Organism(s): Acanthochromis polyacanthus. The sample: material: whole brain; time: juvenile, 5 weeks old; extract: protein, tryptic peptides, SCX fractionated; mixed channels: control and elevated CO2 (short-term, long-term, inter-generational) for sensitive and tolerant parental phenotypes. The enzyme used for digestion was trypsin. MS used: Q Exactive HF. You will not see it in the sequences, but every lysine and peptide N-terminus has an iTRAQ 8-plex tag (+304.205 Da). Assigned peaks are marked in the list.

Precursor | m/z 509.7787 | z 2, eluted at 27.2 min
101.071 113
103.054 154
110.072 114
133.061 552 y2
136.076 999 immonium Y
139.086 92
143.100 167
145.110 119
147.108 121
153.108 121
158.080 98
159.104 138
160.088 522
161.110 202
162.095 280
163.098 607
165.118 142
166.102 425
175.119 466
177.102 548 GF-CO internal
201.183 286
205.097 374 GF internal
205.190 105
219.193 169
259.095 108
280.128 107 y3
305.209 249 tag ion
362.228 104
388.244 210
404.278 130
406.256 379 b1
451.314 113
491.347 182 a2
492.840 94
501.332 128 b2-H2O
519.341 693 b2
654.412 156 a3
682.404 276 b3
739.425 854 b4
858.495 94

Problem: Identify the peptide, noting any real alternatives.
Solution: {"TLYGFGG": "98%"}